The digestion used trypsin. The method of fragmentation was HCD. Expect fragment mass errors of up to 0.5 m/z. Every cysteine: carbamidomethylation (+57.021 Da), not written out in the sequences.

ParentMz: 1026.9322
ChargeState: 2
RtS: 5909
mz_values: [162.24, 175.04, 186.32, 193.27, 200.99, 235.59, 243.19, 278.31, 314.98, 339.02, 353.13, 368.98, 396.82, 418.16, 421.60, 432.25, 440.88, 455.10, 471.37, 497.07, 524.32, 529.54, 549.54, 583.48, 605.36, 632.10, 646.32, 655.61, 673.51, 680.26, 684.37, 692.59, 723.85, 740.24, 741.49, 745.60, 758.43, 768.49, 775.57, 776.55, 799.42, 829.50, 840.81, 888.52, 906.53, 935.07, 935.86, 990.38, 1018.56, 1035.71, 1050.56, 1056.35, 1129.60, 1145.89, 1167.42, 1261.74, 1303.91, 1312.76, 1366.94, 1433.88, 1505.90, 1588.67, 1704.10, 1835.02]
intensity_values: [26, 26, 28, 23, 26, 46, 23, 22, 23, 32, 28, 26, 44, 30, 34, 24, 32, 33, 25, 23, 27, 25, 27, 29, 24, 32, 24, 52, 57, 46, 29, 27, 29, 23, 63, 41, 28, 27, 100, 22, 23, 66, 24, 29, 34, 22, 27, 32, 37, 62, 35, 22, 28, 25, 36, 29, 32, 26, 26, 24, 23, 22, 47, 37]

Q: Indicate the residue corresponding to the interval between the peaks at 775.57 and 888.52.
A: Spacing 112.95 -> leucine or isoleucine (L/I), residue mass 113.08.

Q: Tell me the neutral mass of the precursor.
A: Taking the proton mass 1.00728 off the m/z and then multiplying by 2 gives 2051.850 Da.

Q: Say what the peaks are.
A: {"b6": 741.49, "y7-NH3": 758.43, "y7": 775.57, "y7 M+1": 776.55, "y8": 888.52, "y9": 1035.71, "b10-NH3": 1261.74, "y11": 1312.76, "y14": 1704.10}

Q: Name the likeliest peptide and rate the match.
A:
  FSDDFENYFIGQGDQDR [99%]

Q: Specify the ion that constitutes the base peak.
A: Ion y7 is the peak at m/z 775.57: the last 7 residues (GQGDQDR), charge 1+.

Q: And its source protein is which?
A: V-type ATP synthase beta chain (atpB, Q9RWG7), residues 407 to 423.

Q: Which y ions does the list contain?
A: y7, y8, y9, y11 and y14.